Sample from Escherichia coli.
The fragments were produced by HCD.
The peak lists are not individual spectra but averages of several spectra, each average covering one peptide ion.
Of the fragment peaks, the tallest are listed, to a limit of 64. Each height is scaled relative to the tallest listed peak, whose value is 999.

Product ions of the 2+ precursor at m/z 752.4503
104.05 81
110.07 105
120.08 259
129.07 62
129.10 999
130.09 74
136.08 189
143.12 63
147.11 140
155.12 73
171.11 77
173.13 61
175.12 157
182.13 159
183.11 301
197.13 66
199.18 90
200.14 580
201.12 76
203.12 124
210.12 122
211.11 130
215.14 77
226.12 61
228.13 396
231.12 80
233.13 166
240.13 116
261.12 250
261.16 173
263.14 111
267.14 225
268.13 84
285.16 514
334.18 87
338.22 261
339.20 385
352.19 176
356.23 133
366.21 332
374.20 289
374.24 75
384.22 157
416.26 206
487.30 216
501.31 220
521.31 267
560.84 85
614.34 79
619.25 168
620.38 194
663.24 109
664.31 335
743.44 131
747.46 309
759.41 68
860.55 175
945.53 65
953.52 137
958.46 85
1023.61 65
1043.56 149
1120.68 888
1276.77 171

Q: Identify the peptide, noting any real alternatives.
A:
1) QVGVPYII[+14.0157]VFLNK | 99%

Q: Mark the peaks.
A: y1-H2O = 129.10, y9 = 1120.68, a2 = 200.14, b3 = 285.16, b2 = 228.13, b4-H2O = 366.21, int PYI = 374.20, y4 = 521.31, immonium F = 120.08, int PY = 261.12, b3-H2O = 267.14, int PYII[+14.0157] = 501.31, y5 = 620.38, immonium Y = 136.08, y7 = 860.55, y2 = 261.16, y11 = 1276.77, int PY-CO = 233.13, b4 = 384.22, y1 = 147.11, y3-H2O = 356.23, precursor-H2O++ = 743.44, b2-NH3 = 211.11, b2-H2O = 210.12, y9++ = 560.84, b3-NH3 = 268.13, y3 = 374.24, y1-NH3 = 130.09, int VP = 197.13

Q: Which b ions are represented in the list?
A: b2, b3 and b4.